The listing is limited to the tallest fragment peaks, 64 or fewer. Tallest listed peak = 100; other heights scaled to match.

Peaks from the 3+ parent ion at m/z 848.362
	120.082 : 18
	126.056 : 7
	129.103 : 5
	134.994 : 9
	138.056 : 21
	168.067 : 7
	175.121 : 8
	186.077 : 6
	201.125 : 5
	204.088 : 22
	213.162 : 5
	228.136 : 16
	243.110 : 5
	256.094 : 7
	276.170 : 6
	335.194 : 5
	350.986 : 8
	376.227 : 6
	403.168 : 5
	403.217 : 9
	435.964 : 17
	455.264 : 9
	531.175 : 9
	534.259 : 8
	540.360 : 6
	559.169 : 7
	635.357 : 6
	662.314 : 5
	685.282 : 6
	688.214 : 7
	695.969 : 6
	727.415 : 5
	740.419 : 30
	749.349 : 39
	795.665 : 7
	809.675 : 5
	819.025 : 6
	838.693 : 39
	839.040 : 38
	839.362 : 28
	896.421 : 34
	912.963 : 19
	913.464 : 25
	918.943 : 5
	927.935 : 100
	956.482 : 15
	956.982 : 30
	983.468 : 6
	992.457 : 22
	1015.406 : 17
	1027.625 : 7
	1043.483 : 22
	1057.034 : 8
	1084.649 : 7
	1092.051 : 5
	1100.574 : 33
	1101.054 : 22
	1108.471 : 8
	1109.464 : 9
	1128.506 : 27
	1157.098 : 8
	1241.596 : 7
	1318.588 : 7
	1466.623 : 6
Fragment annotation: 175.121: y1+ | 276.170: y2+ | 534.259: y4+ | 662.314: y5+ | 749.349: y6+ | 896.421: y7+ | 1043.483: y8+ | 1318.588: y11+ | 927.935: y16++ | 992.457: y17++ | 120.082: F immonium
Proposed sequence: C[Carbamidomethyl]AAPC[Carbamidomethyl]EPARPDGSMFFSQEETR
Reliability: probable
Alternative assignments: n/a
Backbone bonds with an ion: 10 of 21 | Protein: Frizzled-2 (FZD2, Q14332) | Protein positions: 221-242 | Taxon: Homo sapiens | Precursor neutral mass: 2542.064 Da | Order not shown by the fragments: C1-C5, P7-D11, G12-M14

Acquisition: The analysed material came from Homo sapiens. MS/MS fragmentation: HCD.